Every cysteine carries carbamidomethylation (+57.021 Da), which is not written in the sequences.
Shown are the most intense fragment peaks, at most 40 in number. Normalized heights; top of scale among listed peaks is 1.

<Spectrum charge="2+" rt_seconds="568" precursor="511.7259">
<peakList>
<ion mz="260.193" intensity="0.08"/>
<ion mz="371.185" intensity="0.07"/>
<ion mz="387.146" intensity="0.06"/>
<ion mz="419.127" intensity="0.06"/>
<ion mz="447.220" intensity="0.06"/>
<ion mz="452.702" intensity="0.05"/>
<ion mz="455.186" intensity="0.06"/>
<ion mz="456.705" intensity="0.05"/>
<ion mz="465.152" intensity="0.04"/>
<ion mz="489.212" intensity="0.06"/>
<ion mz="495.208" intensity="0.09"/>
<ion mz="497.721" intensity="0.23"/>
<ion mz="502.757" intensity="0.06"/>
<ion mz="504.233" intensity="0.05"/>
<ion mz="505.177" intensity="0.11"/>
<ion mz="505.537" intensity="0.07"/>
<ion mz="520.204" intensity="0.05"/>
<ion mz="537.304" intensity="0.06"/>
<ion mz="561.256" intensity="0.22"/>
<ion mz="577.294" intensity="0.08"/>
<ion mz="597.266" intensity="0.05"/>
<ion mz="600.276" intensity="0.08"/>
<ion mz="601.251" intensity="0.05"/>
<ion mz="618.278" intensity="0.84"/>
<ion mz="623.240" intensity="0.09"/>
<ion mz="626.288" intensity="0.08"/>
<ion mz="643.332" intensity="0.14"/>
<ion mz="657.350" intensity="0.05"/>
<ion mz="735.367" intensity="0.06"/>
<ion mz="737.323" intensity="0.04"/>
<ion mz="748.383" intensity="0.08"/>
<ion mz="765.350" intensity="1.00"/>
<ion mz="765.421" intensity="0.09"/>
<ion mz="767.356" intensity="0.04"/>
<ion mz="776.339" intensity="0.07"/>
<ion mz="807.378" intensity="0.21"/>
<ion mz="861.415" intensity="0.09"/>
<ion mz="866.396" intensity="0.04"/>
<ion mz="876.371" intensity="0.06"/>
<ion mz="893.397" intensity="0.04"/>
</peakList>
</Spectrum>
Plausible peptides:
- EQFGGEEAR (very high, 99%)
PTMs: none
Elemental formula: C42H63N13O17
Bond coverage: 5 of 8
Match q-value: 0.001
Peak labels: {"387.146": "int. GEEA", "504.233": "y4+", "561.256": "y5+", "600.276": "y6-H2O+", "601.251": "y6-NH3+", "618.278": "y6+", "765.350": "y7+", "876.371": "y8-NH3+", "893.397": "y8+"}

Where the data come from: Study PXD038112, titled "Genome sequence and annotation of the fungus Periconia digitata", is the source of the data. The sample is from Periconia digitata. Enzyme used for proteolysis: trypsin. The data come from timsTOF Pro.